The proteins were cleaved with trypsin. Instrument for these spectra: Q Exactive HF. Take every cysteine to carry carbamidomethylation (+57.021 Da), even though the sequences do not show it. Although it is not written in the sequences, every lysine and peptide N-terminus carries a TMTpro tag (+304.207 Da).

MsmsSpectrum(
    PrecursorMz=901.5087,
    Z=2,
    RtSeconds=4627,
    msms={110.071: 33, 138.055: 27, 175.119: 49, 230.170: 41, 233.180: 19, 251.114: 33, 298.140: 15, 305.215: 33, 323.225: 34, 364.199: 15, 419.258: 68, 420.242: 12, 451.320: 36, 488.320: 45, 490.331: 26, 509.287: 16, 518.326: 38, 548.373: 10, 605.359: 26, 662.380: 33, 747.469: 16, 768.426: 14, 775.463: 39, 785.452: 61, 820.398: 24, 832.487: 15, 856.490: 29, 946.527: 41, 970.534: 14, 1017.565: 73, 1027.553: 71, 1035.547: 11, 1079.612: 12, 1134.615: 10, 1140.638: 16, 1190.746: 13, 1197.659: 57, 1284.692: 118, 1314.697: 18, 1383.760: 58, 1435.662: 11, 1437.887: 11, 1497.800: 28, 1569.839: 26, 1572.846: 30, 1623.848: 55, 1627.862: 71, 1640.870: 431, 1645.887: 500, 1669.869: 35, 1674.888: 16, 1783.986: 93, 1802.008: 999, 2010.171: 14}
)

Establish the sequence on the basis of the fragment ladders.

With m/z 901.5087 and charge 2+, the precursor has a neutral mass of 1801.003 Da.

y series | from C-terminus | start H2O + H+ (19.018):
y1 175.119: +156.101 = R
y(n) 488.320: +313.201 = an open gap
y(n) 785.452: +297.132 = an open gap
y(n) 856.490: +71.038 = A
y(n) 970.534: +114.044 = N
y(n) 1027.553: +57.019 = G
y(n) 1140.638: +113.085 = L/I
y(n) 1197.659: +57.021 = G
y(n) 1284.692: +87.033 = S
y(n) 1383.760: +99.068 = V
Gap between the last y ion and the whole peptide (MH+): 418.25 = N with the terminal +304.21

The b series goes from the N-terminus, and its starting value is a proton (1.007):
b1 419.258: +418.251 = N with the terminal +304.21
b2 518.326: +99.068 = V
b3 605.359: +87.033 = S
b4 662.380: +57.021 = G
b5 775.463: +113.083 = L/I
b6 832.487: +57.024 = G
b7 946.527: +114.040 = N
b8 1017.565: +71.038 = A
b(n) 1314.697: +297.132 = an open gap

Reading, N- to C-terminus: NVSGLGNA<gap 297.132><gap 313.201>R (unresolved stretches are given as masses). I and L are not distinguished.

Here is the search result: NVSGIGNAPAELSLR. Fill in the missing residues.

PAE accounts for the 297.132 gap (calc. 297.132).
LSL accounts for the 313.201 gap (calc. 313.200).
The whole peptide comes to 1801.002 Da, against 1801.003 measured.

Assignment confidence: 99%
Peak labels: 1802.008 -> precursor; 1284.692 -> y13; 1017.565 -> b8; 1027.553 -> y10; 419.258 -> b1; 785.452 -> y7; 1383.760 -> y14; 1197.659 -> y12; 175.119 -> y1; 488.320 -> y4; 946.527 -> b7; 775.463 -> b5; 518.326 -> b2; 662.380 -> b4; 305.215 -> whole tag; 856.490 -> y8; 1497.800 -> b13-17; 605.359 -> b3; 490.331 -> a2; 1314.697 -> b11; 747.469 -> a5; 1140.638 -> y11; 298.140 -> PAE internal; 832.487 -> b6; 768.426 -> y7-17; 970.534 -> y9